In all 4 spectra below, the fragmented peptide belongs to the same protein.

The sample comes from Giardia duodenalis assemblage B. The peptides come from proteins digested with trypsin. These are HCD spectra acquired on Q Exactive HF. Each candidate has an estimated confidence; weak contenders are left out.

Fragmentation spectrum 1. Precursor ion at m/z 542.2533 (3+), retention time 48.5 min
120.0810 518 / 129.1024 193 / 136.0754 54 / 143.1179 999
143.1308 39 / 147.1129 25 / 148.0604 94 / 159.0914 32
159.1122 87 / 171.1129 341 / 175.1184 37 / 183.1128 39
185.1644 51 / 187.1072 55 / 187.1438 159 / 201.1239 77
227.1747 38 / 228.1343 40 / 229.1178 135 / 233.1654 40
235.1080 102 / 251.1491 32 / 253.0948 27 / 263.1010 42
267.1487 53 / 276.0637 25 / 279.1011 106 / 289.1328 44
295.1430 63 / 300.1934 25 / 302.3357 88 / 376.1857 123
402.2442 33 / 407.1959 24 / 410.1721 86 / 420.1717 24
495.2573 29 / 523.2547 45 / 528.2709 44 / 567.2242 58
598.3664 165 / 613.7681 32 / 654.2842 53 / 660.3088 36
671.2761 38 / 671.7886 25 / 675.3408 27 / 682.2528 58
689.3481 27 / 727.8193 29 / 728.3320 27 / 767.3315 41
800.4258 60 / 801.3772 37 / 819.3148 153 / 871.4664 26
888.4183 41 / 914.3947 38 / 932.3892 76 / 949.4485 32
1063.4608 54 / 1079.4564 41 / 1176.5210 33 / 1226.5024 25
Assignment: AVLDFFLHDC[Carbamidomethyl]KME - secure
Fragment assignments: 148.0604 y1, 279.1011 y2, 407.1959 y3, 567.2242 y4, 682.2528 y5, 819.3148 y6, 932.3892 y7, 1079.4564 y8, 613.7681 y9(2+), 671.2761 y10(2+), 727.8193 y11(2+), 171.1129 b2, 914.3947 y7-H2O, 675.3408 b6-H2O, 143.1179 a2, 201.1239 int. LD-CO, 229.1178 int. LD, 235.1080 int. DF-CO, 251.1491 int. LH, 253.0948 int. HD, 263.1010 int. DF, 267.1487 int. FF-CO, 276.0637 int. DC[Carbamidomethyl], 289.1328 int. C[Carbamidomethyl]K, 295.1430 int. FF, 376.1857 int. LDF, 410.1721 int. DFF, 420.1717 int. C[Carbamidomethyl]KM, 523.2547 int. LDFF, 120.0810 imm(F)

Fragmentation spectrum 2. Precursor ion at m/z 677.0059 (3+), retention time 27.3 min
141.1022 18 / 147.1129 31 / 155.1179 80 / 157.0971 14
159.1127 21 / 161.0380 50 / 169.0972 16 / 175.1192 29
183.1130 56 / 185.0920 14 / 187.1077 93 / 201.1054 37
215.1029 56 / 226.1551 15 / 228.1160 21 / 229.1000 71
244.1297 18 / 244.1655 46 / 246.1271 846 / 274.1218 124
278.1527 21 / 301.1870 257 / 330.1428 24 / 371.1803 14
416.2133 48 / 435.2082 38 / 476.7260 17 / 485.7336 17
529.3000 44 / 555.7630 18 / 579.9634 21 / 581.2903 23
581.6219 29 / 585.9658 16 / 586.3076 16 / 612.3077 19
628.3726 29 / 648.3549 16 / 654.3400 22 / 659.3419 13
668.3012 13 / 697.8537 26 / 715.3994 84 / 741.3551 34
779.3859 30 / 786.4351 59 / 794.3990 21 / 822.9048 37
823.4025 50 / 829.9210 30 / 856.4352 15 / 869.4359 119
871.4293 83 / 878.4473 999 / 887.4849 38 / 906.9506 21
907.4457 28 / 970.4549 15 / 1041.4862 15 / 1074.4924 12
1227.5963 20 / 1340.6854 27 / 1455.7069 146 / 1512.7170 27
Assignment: C[Carbamidomethyl]LPATRGEEQTASVIDGPK - secure
Fragment assignments: 147.1129 y1, 244.1655 y2, 301.1870 y3, 416.2133 y4, 529.3000 y5, 628.3726 y6, 715.3994 y7, 786.4351 y8, 887.4849 y9, 794.3990 y15(2+), 829.9210 y16(2+), 878.4473 y17(2+), 585.9658 y17(3+), 274.1218 b2, 226.1551 y2-H2O, 869.4359 y17-H2O(2+), 246.1271 a2, 141.1022 int. PA-CO, 159.1127 int. SV-CO, 169.0972 int. PA, 187.1077 int. SV, 612.3077 int. PATRGE

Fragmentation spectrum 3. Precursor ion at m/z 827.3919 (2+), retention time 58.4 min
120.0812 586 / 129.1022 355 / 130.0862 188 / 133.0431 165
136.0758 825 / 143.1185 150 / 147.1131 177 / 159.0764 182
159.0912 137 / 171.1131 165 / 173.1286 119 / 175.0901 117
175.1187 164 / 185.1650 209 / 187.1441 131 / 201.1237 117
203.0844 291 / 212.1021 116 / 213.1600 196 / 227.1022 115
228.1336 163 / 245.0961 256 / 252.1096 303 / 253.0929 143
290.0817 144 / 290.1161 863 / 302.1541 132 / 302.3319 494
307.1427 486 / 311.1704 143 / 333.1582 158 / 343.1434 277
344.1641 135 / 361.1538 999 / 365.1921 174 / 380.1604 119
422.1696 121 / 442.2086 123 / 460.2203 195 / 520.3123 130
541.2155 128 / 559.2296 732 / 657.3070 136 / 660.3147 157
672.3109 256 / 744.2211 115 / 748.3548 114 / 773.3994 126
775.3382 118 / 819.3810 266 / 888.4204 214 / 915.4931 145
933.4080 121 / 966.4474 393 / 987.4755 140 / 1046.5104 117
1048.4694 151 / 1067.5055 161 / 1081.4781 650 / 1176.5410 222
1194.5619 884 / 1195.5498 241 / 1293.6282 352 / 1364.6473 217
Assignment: SAMAVLDFFLHDC[Carbamidomethyl]K - secure
Fragment assignments: 147.1131 y1, 307.1427 y2, 422.1696 y3, 559.2296 y4, 672.3109 y5, 819.3810 y6, 966.4474 y7, 1081.4781 y8, 1194.5619 y9, 1293.6282 y10, 748.3548 y12(2+), 159.0764 b2, 290.1161 b3, 361.1538 b4, 460.2203 b5, 129.1022 y1-H2O, 130.0862 y1-NH3, 541.2155 y4-H2O, 1176.5410 y9-H2O, 343.1434 b4-H2O, 442.2086 b5-H2O, 333.1582 a4, 143.1185 int. AV-CO, 171.1131 int. AV, 175.0901 int. AM-CO, 185.1650 int. VL-CO, 203.0844 int. AM, 213.1600 int. VL, 253.0929 int. HD, 302.1541 int. MAV, 120.0812 imm(F), 133.0431 imm(C(cam))

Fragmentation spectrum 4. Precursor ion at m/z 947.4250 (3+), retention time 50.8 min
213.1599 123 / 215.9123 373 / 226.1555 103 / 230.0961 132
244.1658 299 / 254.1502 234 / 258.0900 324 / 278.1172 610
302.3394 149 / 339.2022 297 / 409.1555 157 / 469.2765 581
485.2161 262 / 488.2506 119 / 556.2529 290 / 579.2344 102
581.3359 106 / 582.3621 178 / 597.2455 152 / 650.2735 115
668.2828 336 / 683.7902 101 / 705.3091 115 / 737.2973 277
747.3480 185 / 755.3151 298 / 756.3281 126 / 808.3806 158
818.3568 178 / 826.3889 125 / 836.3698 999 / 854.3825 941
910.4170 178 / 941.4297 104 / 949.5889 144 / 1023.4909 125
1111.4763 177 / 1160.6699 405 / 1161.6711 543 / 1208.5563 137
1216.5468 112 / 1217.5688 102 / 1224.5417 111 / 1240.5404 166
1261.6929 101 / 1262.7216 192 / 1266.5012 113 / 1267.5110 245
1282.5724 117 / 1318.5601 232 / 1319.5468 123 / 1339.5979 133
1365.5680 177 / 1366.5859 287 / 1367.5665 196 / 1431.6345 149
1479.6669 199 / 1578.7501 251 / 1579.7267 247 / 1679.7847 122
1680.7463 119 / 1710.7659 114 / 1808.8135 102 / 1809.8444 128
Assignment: EMAQHASVPC[Carbamidomethyl]INALDDFGHPLQMVC[Carbamidomethyl] - secure
Fragment assignments: 278.1172 y2, 409.1555 y3, 747.3480 y6, 941.4297 y8, 1318.5601 y11, 1431.6345 y12, 597.2455 b5, 668.2828 b6, 755.3151 b7, 854.3825 b8, 1111.4763 b10, 1224.5417 b11, 705.3091 b13(2+), 1216.5468 b22(2+), 579.2344 b5-H2O, 650.2735 b6-H2O, 737.2973 b7-H2O, 836.3698 b8-H2O, 826.3889 a8, 339.2022 int. PLQ, 485.2161 int. PC[Carbamidomethyl]IN, 556.2529 int. PC[Carbamidomethyl]INA

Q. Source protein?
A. ornithine carbamoyltransferase (QR46_4600, A0A132NMX2).

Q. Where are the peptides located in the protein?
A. EMAQHASVPCINALDDFGHPLQMVC (133-157), CLPATRGEEQTASVIDGPK (299-317), SAMAVLDFFLHDCK (330-343), AVLDFFLHDCKME (333-345).

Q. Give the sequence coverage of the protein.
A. Coverage = 60/345 residues = 17%.